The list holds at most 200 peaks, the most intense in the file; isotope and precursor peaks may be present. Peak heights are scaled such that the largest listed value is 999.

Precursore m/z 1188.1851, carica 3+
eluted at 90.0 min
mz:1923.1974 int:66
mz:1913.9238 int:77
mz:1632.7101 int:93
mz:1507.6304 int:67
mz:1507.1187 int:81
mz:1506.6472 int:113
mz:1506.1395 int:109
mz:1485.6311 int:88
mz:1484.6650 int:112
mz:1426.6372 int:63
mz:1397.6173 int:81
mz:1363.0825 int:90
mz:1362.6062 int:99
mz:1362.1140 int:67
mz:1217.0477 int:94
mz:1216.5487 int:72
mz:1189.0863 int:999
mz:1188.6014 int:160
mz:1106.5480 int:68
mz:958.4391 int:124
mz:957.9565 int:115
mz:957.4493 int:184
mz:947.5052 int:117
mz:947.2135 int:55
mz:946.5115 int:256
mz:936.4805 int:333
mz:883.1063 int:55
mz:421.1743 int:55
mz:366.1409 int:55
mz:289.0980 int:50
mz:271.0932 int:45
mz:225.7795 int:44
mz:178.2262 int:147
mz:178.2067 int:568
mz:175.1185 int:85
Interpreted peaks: nothing assigned
Rank 1: none found

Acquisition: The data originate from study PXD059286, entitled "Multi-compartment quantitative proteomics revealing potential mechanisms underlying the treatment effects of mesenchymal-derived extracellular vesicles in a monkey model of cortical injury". The biological source of the sample is Macaca mulatta. The sample: material: depleted plasma; health: cortical injury of primary motor cortex; time: 14 days after injury (before second infusion). Digestion protease: trypsin. Which instrument and fragmentation? Orbitrap Fusion Lumos and HCD.